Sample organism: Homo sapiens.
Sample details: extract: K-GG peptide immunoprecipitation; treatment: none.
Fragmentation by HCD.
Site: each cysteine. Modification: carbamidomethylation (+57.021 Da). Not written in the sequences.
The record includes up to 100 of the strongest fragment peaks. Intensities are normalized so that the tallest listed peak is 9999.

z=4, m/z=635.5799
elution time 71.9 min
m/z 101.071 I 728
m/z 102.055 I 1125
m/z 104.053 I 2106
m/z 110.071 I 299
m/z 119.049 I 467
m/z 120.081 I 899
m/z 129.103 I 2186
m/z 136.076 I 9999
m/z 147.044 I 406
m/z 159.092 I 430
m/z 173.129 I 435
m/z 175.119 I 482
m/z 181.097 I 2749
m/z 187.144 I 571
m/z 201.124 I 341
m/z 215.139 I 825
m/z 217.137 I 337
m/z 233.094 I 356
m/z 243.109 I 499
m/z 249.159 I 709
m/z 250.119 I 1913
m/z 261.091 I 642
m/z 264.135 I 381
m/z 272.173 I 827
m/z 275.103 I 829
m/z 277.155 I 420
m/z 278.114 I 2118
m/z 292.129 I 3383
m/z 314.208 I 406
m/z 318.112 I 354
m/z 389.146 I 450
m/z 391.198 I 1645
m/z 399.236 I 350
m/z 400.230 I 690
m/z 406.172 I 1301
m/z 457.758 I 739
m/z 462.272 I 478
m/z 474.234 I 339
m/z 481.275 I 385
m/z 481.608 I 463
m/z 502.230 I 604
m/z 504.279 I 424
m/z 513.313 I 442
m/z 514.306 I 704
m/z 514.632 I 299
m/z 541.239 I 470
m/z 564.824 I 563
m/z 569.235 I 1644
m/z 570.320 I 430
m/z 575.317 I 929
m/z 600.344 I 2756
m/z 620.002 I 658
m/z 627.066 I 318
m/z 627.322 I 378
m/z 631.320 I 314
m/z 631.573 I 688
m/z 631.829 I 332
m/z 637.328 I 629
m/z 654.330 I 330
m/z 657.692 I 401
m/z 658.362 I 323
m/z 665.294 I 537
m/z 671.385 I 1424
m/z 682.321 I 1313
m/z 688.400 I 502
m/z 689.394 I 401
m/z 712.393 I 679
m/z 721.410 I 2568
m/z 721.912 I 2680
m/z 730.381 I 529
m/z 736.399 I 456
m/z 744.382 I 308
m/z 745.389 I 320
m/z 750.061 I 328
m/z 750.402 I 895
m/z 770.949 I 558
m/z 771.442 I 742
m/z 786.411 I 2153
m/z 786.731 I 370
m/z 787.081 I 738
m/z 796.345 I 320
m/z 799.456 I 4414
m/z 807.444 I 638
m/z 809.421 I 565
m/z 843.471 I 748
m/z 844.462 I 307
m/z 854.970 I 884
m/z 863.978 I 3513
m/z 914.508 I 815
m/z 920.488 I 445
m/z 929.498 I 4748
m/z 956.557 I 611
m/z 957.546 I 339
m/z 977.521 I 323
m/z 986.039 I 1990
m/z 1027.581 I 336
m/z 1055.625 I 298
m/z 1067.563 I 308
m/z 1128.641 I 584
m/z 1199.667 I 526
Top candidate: YQNYIMEGVKATIKDASLQPRN (strong, 90%)
Calculated monoisotopic mass: 2538.2901 Da | Precursor mass error: +0.2 ppm | Explained intensity: 62% | Bond coverage: 8 of 21 | From protein: E3 ubiquitin-protein ligase RNF114 (RNF114, Q9Y508) | Protein positions: 113-134 | Observed mass: 2538.290 Da | Residues whose order the peaks leave open: Y1-Q2, K10-N22
Explained peaks: 101.071: imm Q | 102.055: imm E | 104.053: imm M | 136.076: imm Y | 173.129: internal-SL-28 | 187.144: internal-TI-28 | 201.124: internal-SL | 215.139: internal-TI | 233.094: internal-ME-28 | 243.109: internal-QN | 249.159: internal-YI-28 | 250.119: internal-NY-28 | 261.091: internal-ME | 264.135: a2 | 275.103: b2-17 | 277.155: internal-YI | 278.114: internal-NY | 292.129: b2 | 318.112: internal-MEG | 389.146: b3-17 | 391.198: internal-NYI | 406.172: b3 | 481.275: y13(3+) | 481.608: y13(3+) M+1 | 541.239: a4 | 569.235: b4 | 620.002: y17(3+) | 631.320: parent-17(4+) | 631.573: parent-17(4+) M+1 | 631.829: parent-17(4+) M+2 | 657.692: y18(3+) | 665.294: b5-17 | 682.321: b5 | 721.410: y13(2+) | 721.912: y13(2+) M+1 | 750.061: y20(3+) | 770.949: y14(2+) | 799.456: y15(2+) | 854.970: y16-18(2+) | 863.978: y16(2+) | 920.488: y17-18(2+) | 929.498: y17(2+) | 977.521: y18-17(2+) | 986.039: y18(2+) | 1067.563: y19(2+)